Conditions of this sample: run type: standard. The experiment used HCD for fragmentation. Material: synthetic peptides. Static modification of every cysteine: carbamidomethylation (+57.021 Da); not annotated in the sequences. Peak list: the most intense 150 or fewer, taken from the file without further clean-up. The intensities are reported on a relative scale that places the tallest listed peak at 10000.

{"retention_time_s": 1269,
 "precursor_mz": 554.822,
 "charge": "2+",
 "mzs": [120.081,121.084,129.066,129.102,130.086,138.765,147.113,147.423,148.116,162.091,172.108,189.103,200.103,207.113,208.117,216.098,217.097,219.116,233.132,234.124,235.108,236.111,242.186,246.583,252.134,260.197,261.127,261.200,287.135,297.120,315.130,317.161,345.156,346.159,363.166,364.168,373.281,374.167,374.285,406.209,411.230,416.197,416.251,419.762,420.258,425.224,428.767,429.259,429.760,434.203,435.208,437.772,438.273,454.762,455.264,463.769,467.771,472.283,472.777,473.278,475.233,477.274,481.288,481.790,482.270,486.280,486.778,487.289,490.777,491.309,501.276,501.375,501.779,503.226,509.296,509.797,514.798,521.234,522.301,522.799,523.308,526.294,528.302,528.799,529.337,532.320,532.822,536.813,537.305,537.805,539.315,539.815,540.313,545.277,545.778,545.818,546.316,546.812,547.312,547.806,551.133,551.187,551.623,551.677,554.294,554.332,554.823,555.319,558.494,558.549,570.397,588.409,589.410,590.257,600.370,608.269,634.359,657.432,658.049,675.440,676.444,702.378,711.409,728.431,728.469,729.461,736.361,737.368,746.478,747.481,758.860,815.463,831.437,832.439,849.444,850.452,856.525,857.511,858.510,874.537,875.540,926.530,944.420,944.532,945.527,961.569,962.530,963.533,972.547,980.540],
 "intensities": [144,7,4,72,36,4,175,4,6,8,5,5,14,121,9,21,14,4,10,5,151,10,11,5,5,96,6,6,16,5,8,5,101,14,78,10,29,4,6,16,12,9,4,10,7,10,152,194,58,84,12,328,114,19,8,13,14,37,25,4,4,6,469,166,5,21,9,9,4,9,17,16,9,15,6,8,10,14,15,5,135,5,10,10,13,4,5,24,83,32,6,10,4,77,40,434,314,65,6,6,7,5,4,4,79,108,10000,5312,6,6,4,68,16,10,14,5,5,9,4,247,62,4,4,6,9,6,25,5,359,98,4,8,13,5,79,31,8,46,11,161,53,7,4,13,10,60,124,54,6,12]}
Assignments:
y1 +K 147.113
y2 +L 260.197
y3 +I 373.281
y4 +K 501.375
y5 +S 588.409
y6 +S 675.440
y7 +A 746.478
y8 +Q 874.537
y8++ 437.772
y9 +S 961.569
y9++ 481.288
b2 +FS 235.108
b3 +Q 363.166
b4 +A 434.203
b5 +S 521.234
b6 +S 608.269
b7 +K 736.361
b8 +I 849.444
b8++ 425.224
b9 +L 962.530
y1-H2O 129.102
y1-NH3 130.086
y2-H2O 242.186
y5-H2O 570.397
y6-H2O 657.432
y7-H2O 728.469
y8-H2O 856.525
y8-NH3 857.511
y8-H2O++ 428.767
y8-NH3++ 429.259
y9-H2O++ 472.283
y9-NH3++ 472.777
b2-H2O 217.097
b3-H2O 345.156
b4-H2O 416.197
b5-H2O 503.226
b6-H2O 590.257
b8-H2O 831.437
a2 207.113
a4 406.209
precursor-H2O++ 545.818
precursor++ 554.823
internal QA-CO 172.108
internal QA 200.103
internal SQ 216.098
internal SQA 287.135
internal SQAS 374.167
internal SSKI 416.251
immonium F 120.081
immonium F iso1 121.084
y1 iso1 148.116
a2 iso1 208.117
b2 iso1 236.111
y2 iso1 261.200
b3-H2O iso1 346.159
b3 iso1 364.168
y3 iso1 374.285
y8-NH3++ iso1 429.760
b4 iso1 435.208
y8++ iso1 438.273
y9-NH3++ iso1 473.278
y9++ iso1 481.790
precursor-H2O++ iso1 546.316
precursor++ iso1 555.319
y5 iso1 589.410
y6 iso1 676.444
b7 iso1 737.368
y7 iso1 747.481
b8-H2O iso1 832.439
b8 iso1 850.452
y8-NH3 iso1 858.510
y8 iso1 875.540
b9 iso1 963.533
ID: FSQASSKILK (confidence 99%)
Mods: none | Calculated mass: 1107.6288 Da | Explained intensity: 95% | Measured neutral mass: 1107.629 Da | Order not shown by the fragments: none